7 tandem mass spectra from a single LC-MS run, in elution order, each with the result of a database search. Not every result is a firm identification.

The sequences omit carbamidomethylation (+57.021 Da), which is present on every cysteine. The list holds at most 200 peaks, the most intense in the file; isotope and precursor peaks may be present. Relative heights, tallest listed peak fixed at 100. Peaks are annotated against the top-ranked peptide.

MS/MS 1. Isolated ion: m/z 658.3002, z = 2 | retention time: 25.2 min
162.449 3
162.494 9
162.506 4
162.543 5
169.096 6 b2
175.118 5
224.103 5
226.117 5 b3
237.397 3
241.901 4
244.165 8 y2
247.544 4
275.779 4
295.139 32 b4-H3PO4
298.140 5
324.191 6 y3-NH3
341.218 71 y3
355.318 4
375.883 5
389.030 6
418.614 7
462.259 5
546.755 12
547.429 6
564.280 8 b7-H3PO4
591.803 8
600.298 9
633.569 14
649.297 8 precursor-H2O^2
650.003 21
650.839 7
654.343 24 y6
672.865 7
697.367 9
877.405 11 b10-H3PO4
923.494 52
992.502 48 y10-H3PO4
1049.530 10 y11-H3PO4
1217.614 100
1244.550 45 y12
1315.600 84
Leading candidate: APGS[+79.9663]PTAPSEPPK
Estimated confidence: confident, 99%
Also possible: nothing close

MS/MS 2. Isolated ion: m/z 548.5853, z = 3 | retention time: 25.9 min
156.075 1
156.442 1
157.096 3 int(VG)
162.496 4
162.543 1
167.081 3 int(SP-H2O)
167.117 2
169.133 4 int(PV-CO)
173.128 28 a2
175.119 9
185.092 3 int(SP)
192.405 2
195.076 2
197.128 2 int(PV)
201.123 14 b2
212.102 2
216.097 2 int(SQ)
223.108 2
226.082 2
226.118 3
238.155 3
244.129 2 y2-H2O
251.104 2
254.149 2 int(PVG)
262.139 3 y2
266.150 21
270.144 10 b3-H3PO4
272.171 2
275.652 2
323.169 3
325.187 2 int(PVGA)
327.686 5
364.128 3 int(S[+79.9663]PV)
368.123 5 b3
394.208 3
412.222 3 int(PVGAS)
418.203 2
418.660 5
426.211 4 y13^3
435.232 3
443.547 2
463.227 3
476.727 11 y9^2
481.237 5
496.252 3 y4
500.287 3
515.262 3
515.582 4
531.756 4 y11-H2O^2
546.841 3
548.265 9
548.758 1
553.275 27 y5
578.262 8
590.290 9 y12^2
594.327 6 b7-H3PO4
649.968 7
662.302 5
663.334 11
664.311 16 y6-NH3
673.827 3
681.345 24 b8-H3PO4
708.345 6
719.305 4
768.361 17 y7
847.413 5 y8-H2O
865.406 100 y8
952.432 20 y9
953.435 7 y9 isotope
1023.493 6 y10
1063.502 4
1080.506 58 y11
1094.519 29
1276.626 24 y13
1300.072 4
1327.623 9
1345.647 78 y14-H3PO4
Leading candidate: SLS[+79.9663]PVGASPSQGPHDK
Estimated confidence: probable, 95%
Also possible: S[+79.9663]LSPVGASPSQGPHDK, unlikely, 5%

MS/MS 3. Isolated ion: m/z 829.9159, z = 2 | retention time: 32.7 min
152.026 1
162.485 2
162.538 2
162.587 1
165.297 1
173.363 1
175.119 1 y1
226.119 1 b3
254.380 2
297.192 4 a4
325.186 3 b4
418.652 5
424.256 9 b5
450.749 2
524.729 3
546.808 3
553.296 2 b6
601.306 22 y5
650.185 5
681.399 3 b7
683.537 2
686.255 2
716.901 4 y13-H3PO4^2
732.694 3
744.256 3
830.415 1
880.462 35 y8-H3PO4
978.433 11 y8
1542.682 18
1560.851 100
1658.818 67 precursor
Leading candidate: AGPVVEKPLS[+79.9663]PNSQR
Estimated confidence: confident, 99%
Also possible: nothing close

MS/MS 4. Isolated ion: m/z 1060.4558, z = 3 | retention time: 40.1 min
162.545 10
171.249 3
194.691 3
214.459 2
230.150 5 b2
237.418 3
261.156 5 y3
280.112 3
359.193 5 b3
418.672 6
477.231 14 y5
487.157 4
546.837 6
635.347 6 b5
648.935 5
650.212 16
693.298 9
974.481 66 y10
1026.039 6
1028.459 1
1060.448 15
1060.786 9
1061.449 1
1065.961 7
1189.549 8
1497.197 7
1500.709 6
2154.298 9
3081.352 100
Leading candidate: TKEYISNDAAQSDDDEKS[+79.9663]QPALTDTDGGK
Estimated confidence: possible, 45%
Also possible: TKEYISNDAAQS[+79.9663]DDDEKSQPALTDTDGGK, unlikely, 30%; TKEYIS[+79.9663]NDAAQSDDDEKSQPALTDTDGGK, unlikely, 15%

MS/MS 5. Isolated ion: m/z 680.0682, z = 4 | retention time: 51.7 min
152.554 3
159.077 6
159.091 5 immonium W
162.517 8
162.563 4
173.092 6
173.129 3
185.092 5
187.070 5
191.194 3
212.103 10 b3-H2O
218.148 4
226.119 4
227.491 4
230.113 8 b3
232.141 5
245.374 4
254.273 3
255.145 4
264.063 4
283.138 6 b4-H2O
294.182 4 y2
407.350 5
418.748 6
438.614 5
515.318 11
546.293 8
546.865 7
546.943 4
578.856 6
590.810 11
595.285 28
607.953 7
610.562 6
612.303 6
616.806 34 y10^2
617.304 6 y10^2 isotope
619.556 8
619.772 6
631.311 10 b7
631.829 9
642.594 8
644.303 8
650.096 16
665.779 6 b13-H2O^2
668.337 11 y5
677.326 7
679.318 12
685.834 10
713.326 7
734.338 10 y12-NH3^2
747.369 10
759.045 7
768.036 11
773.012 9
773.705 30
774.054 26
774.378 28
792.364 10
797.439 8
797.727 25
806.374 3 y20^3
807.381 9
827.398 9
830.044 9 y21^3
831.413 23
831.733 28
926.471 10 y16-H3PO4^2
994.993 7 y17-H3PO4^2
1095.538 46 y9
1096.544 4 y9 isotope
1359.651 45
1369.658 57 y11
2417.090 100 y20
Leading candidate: GATATTQHAKS[+79.9663]VDHHANEIWTSFK
Estimated confidence: probable, 85%
Also possible: nothing close

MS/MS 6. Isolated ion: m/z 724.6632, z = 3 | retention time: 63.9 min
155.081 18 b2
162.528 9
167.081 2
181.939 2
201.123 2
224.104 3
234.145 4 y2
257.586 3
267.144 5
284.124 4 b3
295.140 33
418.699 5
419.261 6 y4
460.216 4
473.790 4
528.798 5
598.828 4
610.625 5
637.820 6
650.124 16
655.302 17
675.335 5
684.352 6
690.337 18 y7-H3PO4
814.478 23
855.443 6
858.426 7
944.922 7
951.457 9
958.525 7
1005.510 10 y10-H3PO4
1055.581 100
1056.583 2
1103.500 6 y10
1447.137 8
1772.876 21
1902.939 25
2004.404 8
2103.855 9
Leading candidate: GPEGFTTHLETTLSS[+79.9663]DGKSK
Estimated confidence: possible, 45%
Also possible: GPEGFTTHLETTLS[+79.9663]SDGKSK, unlikely, 35%

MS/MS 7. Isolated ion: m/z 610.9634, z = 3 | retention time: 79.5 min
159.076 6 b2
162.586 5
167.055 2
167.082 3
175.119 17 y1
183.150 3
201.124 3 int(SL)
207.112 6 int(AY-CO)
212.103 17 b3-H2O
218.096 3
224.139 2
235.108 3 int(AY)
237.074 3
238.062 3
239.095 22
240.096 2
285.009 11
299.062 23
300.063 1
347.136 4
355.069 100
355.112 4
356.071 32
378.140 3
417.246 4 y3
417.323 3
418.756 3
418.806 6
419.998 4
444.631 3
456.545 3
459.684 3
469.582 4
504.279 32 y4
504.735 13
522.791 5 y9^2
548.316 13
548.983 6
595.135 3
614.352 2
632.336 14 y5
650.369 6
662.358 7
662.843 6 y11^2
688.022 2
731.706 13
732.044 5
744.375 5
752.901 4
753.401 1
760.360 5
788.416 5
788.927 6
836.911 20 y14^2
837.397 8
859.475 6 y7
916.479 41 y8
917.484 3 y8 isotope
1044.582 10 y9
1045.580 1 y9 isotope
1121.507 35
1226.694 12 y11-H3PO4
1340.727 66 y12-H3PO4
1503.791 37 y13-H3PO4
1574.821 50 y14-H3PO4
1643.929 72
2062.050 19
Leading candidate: ASAYNS[+79.9663]LKGNLQSLER
Estimated confidence: probable, 90%
Also possible: ASAY[+79.9663]NSLKGNLQSLER, unlikely, 5%

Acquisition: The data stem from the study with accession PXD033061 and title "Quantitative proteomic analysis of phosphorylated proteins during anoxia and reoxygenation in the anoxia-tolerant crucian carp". The sample was obtained from Carassius carassius. The sample: material: brain; extract: phosphopeptides (TiO2 enrichment). The sample was digested using trypsin. Which instrument? Q Exactive.